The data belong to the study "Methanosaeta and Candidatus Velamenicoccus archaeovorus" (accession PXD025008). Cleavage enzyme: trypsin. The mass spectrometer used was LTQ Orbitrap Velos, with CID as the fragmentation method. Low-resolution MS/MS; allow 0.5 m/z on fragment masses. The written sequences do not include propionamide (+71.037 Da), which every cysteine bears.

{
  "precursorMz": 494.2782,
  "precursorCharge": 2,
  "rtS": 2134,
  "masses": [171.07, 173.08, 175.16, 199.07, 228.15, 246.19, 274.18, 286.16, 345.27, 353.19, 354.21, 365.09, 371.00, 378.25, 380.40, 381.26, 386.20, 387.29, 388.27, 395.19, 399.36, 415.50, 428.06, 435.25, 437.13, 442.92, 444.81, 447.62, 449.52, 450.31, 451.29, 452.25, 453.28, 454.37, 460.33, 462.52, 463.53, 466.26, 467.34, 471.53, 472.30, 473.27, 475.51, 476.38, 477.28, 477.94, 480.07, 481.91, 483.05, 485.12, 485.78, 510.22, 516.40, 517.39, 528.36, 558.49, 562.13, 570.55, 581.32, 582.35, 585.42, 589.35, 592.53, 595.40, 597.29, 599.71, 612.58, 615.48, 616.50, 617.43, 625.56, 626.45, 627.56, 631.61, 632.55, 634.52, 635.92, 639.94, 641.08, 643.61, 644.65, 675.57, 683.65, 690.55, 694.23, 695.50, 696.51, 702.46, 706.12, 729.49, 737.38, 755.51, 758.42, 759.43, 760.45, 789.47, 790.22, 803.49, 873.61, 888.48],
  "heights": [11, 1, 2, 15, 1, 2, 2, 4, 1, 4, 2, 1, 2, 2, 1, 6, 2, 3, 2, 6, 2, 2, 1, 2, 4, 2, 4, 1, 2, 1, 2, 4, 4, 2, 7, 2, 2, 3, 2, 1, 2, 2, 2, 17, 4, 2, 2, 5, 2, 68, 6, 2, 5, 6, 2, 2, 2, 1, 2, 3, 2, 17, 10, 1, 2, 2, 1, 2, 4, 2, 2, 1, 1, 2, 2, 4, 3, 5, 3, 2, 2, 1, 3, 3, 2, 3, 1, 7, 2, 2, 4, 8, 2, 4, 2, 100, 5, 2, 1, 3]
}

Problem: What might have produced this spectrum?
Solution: VVSIEDVAR (very high, 99%)

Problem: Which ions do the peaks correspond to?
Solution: y4 (460.33), y5 (589.35), y6 (702.46), y7 (789.47), y8 (888.48), b2 (199.07), b4 (399.36), b4-H2O (381.26), a2 (171.07), prec-H2O 2+ (485.12)

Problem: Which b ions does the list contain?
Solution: b2 and b4.

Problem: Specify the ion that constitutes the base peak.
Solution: m/z 789.47 is y7: the last 7 residues (SIEDVAR), charge 1+.